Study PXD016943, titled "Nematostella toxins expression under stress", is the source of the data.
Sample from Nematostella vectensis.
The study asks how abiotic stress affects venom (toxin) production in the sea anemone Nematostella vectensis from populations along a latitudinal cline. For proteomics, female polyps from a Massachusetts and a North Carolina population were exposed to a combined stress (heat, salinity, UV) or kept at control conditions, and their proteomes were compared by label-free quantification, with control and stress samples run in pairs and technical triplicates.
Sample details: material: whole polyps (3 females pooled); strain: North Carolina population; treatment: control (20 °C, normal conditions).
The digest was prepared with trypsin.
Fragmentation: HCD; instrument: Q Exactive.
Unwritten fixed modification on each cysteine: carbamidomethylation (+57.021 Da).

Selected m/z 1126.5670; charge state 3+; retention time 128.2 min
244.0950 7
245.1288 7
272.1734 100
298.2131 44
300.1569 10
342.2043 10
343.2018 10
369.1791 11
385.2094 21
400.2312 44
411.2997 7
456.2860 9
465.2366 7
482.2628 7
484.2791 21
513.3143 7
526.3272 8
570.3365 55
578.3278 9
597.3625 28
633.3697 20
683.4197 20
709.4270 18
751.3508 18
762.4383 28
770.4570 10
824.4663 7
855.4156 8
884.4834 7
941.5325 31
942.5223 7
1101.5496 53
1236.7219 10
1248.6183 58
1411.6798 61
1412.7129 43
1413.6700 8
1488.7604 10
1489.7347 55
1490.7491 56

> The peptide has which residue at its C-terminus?
Arginine, symbol R.

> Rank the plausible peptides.
VKDLPGVDLSLVDGDQDSIYFCGNSLGLQPR [confident]

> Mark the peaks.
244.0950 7 internal DQ
245.1288 7 ?
272.1734 100 y2
298.2131 44 ?
300.1569 10 ?
342.2043 10 ?
343.2018 10 b3
369.1791 11 internal PGVD
385.2094 21 internal GVDL
400.2312 44 y3
411.2997 7 ?
456.2860 9 b4
465.2366 7 ?
482.2628 7 internal PGVDL
484.2791 21 ?
513.3143 7 y4
526.3272 8 ?
570.3365 55 y5
578.3278 9 ?
597.3625 28 ?
633.3697 20 ?
683.4197 20 y6
709.4270 18 b7
751.3508 18 ?
762.4383 28 ?
770.4570 10 y7
824.4663 7 b8
855.4156 8 y15-NH3^2
884.4834 7 y8
941.5325 31 y9
942.5223 7 ?
1101.5496 53 y10
1236.7219 10 b12
1248.6183 58 y11
1411.6798 61 y12
1412.7129 43 ?
1413.6700 8 ?
1488.7604 10 ?
1489.7347 55 b28^2
1490.7491 56 ?

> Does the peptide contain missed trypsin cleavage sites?
Total missed: 1 (after K2).